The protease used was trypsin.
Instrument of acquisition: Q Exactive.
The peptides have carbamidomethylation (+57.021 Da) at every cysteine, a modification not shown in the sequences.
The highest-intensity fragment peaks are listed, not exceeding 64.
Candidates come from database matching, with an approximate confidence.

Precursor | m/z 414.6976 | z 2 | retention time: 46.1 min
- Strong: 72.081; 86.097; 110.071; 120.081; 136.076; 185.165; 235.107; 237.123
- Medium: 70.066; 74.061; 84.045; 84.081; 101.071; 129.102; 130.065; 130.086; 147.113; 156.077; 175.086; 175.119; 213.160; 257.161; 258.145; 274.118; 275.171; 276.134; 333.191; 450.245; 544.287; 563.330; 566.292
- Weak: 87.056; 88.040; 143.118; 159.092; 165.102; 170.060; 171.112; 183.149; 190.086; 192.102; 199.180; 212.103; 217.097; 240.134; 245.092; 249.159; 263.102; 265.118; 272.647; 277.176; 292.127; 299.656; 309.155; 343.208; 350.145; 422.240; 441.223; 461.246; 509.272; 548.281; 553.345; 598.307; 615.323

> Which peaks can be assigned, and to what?
147.113: y1; 275.171: y2; 422.240: y3; 509.272: y4; 566.292: y5; 263.102: b2; 129.102: y1-H2O; 130.086: y1-NH3; 257.161: y2-H2O; 258.145: y2-NH3; 548.281: y5-H2O; 245.092: b2-H2O; 88.040: a1; 235.107: a2; 292.127: a3; 84.045: Q-NH3 immonium; 84.081: K-NH3 immonium; 101.071: Q immonium; 120.081: F immonium

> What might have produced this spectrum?
DFGSFQK (99%)

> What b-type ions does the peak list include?
b2.

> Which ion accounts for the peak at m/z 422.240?
That's y3 at m/z 422.240, in other words the last 3 residues (FQK), charge 1+.